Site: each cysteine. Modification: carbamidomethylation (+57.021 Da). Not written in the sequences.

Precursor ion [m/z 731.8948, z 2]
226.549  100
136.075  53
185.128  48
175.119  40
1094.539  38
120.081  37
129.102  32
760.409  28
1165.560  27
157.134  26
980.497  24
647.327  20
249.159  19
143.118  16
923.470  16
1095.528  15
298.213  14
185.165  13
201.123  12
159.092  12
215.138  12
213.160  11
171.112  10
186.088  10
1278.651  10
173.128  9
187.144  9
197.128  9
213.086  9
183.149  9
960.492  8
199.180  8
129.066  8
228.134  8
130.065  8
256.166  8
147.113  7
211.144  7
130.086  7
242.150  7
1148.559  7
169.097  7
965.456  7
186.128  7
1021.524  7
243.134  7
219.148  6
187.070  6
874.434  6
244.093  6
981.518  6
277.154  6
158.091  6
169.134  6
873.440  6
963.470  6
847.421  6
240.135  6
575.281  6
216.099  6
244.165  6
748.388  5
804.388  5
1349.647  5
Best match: IALANGYIANTWR, 0.99
Elemental formula: C67H103N19O18
Calculated mass: 1461.7728 Da
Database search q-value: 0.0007
Order not fixed by the main ion series: I1-A2, A9-W12
Identified fragments: 175.119 (y1), 647.327 (y5), 760.409 (y6), 923.470 (y7), 980.497 (y8), 1094.539 (y9), 1165.560 (y10), 1278.651 (y11), 185.128 (b2), 298.213 (b3), 158.091 (y1-NH3), 963.470 (y8-NH3), 1148.559 (y10-NH3), 157.134 (a2), 186.088 (int. AN), 216.099 (int. NT), 249.159 (int. YI-CO), 256.166 (int. ALA), 277.154 (int. YI), 136.075 (immonium Y), 159.092 (immonium W)

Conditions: Sample conditions: material: tomb wall material. Proteolysis: trypsin. The mass spectrometer was Orbitrap Exploris 480.